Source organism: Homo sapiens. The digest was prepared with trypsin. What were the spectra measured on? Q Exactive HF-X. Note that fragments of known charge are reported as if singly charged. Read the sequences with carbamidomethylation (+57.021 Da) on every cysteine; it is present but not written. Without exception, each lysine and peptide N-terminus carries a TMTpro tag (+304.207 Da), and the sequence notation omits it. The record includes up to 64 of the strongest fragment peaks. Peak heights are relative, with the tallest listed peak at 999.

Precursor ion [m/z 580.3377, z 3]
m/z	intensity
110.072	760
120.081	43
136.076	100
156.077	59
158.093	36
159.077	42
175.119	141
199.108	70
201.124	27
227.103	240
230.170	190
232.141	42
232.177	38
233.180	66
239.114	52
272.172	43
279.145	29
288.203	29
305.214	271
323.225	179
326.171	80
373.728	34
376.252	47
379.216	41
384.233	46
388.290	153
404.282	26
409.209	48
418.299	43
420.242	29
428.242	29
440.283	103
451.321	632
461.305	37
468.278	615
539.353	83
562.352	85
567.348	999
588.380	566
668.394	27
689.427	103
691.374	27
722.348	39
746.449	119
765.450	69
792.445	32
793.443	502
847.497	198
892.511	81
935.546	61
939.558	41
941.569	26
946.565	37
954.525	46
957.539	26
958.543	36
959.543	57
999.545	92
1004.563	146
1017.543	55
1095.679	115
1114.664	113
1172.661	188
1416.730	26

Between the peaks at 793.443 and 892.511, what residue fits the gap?
Subtraction gives 99.068, which matches the residue mass of valine (V) (99.068).

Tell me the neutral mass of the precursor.
1737.991 Da, which is the difference m/z − 1.00728 multiplied by 3.

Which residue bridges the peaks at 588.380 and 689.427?
The gap comes to 101.047. The residue that fits is threonine (T), residue mass 101.048.

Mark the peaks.
- imm. H, 110.072
- imm. Y, 136.076
- internal-TG, 159.077
- internal-PE-CO, 199.108
- internal-VT, 201.124
- internal-PE, 227.103
- internal-TH, 239.114
- intact tag, 305.214
- internal-VPE, 326.171
- y4^2, 373.728
- a1, 440.283
- y1, 451.321
- b1, 468.278
- a2, 539.353
- b2, 567.348
- y2, 588.380
- y3, 689.427
- y4, 746.449
- a4, 765.450
- b4, 793.443
- y5, 847.497
- b5, 892.511
- y6, 946.565
- y8, 1172.661

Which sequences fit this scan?
YVPEVTGTHK (0.99)

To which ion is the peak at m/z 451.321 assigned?
The signal at m/z 451.321 corresponds to y1, namely the last residue (K), charge 1+.

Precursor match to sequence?
Expected m/z 580.3376; deviation +0.1 ppm.